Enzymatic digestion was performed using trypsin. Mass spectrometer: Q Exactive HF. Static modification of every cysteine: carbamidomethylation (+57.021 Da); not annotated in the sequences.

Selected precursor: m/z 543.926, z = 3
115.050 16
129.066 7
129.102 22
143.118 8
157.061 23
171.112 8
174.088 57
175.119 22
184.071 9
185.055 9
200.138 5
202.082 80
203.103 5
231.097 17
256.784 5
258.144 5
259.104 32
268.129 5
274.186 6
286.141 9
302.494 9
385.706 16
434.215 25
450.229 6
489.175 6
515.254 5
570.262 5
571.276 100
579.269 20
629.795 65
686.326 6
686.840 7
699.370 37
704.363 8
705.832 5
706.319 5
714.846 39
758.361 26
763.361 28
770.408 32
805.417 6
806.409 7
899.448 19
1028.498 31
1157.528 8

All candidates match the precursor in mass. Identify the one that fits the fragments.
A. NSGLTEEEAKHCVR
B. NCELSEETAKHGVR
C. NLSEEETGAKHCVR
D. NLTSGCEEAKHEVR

The answer is A. Match counts for b and y ions: 18 for A, 3 for B, 9 for C and 5 for D.

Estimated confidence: 99%
Peak assignments: 175.119: y1 | 274.186: y2 | 434.215: y3 | 571.276: y4 | 286.141: y4²⁺ | 699.370: y5 | 770.408: y6 | 385.706: y6²⁺ | 899.448: y7 | 450.229: y7²⁺ | 1028.498: y8 | 1157.528: y9 | 579.269: y9²⁺ | 629.795: y10²⁺ | 714.846: y12²⁺ | 758.361: y13²⁺ | 202.082: b2 | 259.104: b3 | 570.262: y9-H2O²⁺ | 184.071: b2-H2O | 185.055: b2-NH3 | 174.088: a2 | 143.118: internal GL-CO | 171.112: internal GL | 200.138: internal AK | 203.103: internal TE-CO | 231.097: internal TE | 258.144: internal SGL